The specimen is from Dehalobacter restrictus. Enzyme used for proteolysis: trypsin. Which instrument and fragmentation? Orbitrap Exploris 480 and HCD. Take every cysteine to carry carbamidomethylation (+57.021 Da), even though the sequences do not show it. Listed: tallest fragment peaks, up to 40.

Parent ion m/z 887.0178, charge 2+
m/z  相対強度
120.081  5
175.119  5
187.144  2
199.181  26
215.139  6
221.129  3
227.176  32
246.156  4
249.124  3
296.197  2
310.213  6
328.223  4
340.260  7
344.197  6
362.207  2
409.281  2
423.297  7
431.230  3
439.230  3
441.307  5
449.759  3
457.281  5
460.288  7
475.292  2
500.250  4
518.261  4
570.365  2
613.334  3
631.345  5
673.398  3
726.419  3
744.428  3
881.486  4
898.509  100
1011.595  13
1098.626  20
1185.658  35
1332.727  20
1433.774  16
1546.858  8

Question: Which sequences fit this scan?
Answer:
- IILTFSSLPQNVTIAR (0.99)

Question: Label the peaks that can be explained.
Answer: 175.119 = y1 | 246.156 = y2 | 460.288 = y4 | 673.398 = y6 | 898.509 = y8 | 449.759 = y8++ | 1011.595 = y9 | 1098.626 = y10 | 1185.658 = y11 | 1332.727 = y12 | 1433.774 = y13 | 1546.858 = y14 | 227.176 = b2 | 340.260 = b3 | 441.307 = b4 | 881.486 = y8-NH3 | 423.297 = b4-H2O | 570.365 = b5-H2O | 744.428 = b7-H2O | 199.181 = a2 | 187.144 = int. LT-CO | 215.139 = int. LT | 221.129 = int. TF-CO | 249.124 = int. TF | 310.213 = int. ILT-H2O | 328.223 = int. ILT | 344.197 = int. LTF-H2O | 362.207 = int. LTF | 439.230 = int. PQNV | 475.292 = int. ILTF | 120.081 = Imm-F

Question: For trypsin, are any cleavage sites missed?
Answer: Missed cleavages: none.

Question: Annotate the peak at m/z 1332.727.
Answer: The peak at m/z 1332.727 is the ion y12, which here means the last 12 residues (FSSLPQNVTIAR), charge 1+.

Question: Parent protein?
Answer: Anti-sigma F factor (spoIIAB, A0A857DI73), residues 6 to 21.

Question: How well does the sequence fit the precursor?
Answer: A theoretical m/z of 887.0171 puts the error at +0.8 ppm.